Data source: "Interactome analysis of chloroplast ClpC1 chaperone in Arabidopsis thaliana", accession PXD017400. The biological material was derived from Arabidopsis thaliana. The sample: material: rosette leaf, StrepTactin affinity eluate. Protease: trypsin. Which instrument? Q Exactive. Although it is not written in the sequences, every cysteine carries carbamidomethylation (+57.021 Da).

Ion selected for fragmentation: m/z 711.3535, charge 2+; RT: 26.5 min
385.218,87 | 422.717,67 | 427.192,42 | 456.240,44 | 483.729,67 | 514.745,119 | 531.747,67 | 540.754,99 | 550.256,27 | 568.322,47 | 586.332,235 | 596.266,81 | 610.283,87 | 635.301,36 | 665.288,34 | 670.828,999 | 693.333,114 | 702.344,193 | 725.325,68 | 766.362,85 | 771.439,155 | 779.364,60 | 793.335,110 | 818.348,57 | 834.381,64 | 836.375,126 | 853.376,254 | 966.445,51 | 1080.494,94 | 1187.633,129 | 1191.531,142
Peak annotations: y8 853.376; y5 586.332; precursor-H2O++ 702.344; y11-H2O 1191.531; b8 836.375; y10++ 540.754; y10 1080.494; y3-NH3 385.218; y11-H2O++ 596.266; y6 725.325; y9++ 483.729; y10-H2O++ 531.747; b8-H2O 818.348; y9 966.445; y5-H2O 568.322; b4 456.240; y8++ 427.192
Match: VLENLGADPSNIR, carrying an aluminium ion in place of three protons (+23.958 Da) at an undetermined site, about even
Precursor neutral mass: 1420.692 Da